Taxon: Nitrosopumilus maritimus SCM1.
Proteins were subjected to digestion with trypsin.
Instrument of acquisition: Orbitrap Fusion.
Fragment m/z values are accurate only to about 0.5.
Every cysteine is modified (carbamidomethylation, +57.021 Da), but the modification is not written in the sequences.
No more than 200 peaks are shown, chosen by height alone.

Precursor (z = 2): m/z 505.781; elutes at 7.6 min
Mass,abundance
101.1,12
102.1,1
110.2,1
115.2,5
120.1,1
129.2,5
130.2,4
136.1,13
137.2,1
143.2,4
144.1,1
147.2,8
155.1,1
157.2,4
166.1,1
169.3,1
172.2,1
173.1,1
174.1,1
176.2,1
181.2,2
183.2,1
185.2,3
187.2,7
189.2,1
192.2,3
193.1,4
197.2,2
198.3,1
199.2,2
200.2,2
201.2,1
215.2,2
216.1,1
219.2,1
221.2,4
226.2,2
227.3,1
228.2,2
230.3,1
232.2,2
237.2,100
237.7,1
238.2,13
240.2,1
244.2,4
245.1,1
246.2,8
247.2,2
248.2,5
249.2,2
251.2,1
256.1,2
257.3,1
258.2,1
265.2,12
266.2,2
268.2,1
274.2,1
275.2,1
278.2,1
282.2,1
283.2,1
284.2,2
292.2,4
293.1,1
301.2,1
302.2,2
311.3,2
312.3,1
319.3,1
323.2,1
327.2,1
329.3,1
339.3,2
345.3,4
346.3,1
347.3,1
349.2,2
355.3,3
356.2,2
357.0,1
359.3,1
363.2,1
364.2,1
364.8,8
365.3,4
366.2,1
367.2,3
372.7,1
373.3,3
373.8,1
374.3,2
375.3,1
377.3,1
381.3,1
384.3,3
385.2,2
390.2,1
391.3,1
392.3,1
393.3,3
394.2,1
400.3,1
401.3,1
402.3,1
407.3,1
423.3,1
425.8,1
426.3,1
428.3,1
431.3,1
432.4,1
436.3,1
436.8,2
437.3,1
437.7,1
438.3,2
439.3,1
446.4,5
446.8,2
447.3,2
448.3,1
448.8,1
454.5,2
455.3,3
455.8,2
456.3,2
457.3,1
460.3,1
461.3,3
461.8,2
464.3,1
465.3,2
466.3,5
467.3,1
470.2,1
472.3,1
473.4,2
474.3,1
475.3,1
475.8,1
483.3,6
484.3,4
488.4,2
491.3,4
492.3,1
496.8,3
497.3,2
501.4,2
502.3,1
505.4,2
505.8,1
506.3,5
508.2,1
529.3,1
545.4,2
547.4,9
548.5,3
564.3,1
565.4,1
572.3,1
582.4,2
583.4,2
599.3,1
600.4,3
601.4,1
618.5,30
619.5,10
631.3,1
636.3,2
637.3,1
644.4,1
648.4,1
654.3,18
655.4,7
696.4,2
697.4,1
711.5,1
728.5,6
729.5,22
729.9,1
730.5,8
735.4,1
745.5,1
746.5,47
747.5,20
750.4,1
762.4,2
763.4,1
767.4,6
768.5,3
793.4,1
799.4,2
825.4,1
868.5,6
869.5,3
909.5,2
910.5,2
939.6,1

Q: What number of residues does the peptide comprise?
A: A total of 9 residues.

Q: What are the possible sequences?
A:
  TYQATTVVK (0.99)

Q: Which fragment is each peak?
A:
129.2 y1-18
136.1 Y immonium
147.2 y1
237.2 a2
246.2 y2
265.2 b2
345.3 y3
365.3 a3
393.3 b3
394.2 b3+i
455.3 y8^2
547.4 y5
548.5 y5+i
600.4 y6-18
601.4 y6-18+i
618.5 y6
619.5 y6+i
728.5 y7-18
729.5 y7-17
746.5 y7
909.5 y8

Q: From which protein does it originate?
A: DNA topoisomerase 1 (Nmar_1322, A9A2H9), residues 367 to 375.